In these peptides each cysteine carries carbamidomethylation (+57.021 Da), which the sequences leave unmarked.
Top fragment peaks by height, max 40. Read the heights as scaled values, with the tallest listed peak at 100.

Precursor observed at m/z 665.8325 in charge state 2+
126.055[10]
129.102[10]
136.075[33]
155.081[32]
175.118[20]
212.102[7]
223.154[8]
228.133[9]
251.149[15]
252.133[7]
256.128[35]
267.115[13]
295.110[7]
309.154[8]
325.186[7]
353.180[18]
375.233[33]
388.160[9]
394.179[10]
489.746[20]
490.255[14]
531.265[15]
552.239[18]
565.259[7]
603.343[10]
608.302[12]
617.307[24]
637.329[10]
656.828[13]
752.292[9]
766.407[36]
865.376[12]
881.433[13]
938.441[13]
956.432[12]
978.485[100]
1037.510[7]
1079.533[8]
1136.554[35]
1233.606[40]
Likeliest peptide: PPGTPDYIDVTR
Chance of being right: 0.99
Formula: C59H91N15O20
Explained intensity: 76%
Bonds covered: 10 of 11
Protein: Titin (Ttn, A2ASS6)
Organism: Mus musculus
Cleavage: one end was not made by the enzyme
Assigned peaks: 978.485 y8 | 1233.606 y11 | 766.407 y6 | 1136.554 y10 | 256.128 internal PGT | 375.233 y3 | 136.075 immonium Y | 155.081 internal PG | 617.307 y11 2+ | 489.746 y8 2+ | 175.118 y1 | 353.180 b4 | 531.265 y9-H2O 2+ | 490.255 y4 | 881.433 y7 | 656.828 prec-H2O 2+ | 608.302 y11-H2O 2+ | 956.432 b9 | 603.343 y5 | 1079.533 y9 | 325.186 a4 | 252.133 b3 | 565.259 b6

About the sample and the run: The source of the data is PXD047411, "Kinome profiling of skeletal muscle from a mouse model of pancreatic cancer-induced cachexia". Organism(s): Mus musculus. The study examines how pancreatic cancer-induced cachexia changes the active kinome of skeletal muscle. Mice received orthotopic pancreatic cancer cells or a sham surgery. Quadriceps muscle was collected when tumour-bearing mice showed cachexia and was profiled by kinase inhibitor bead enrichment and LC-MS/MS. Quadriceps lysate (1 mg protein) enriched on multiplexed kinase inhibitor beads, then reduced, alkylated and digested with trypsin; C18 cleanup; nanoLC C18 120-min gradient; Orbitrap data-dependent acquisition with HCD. The sample: strain: C57BL/6J; material: quadriceps muscle; extract: multiplexed kinase inhibitor bead enrichment. The digest was prepared with trypsin. Acquired on Q Exactive HF with HCD.